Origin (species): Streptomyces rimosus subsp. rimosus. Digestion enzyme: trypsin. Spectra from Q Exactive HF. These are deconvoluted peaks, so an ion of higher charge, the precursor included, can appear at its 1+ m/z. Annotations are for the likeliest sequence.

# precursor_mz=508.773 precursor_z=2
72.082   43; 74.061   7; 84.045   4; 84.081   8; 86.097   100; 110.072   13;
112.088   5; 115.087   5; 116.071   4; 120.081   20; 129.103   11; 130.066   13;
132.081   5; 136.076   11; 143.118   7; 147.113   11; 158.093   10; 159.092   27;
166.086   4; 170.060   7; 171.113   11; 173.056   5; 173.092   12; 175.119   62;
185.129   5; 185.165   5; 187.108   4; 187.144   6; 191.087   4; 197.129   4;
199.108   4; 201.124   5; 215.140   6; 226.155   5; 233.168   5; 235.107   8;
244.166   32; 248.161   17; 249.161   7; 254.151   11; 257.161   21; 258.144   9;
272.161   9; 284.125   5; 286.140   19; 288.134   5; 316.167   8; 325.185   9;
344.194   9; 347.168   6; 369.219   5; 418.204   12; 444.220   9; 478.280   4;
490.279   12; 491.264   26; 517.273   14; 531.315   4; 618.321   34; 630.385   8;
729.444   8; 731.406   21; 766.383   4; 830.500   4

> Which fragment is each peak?
175.119 (y1 +R); 347.168 (y3 +GD); 418.204 (y4 +A); 517.273 (y5 +V); 618.321 (y6 +T); 731.406 (y7 +L); 173.056 (b2 +DG); 286.140 (b3 +L); 158.093 (y1-NH3); 258.144 (a3); 143.118 (int. GL-CO); 171.113 (int. GL); 187.144 (int. LT-CO); 197.129 (int. LT-H2O); 201.124 (int. TV); 215.140 (int. LT); 254.151 (int. TVA-H2O); 272.161 (int. TVA); 72.082 (imm(V)); 74.061 (imm(T)); 86.097 (imm(L/I)); 112.088 (imm(R-NH3))

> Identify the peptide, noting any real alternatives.
DGLLTVAGDR (99%)

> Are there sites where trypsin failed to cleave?
Zero missed sites.

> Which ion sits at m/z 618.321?
m/z 618.321 is due to y6, that is, the last 6 residues (TVAGDR), charge 1+.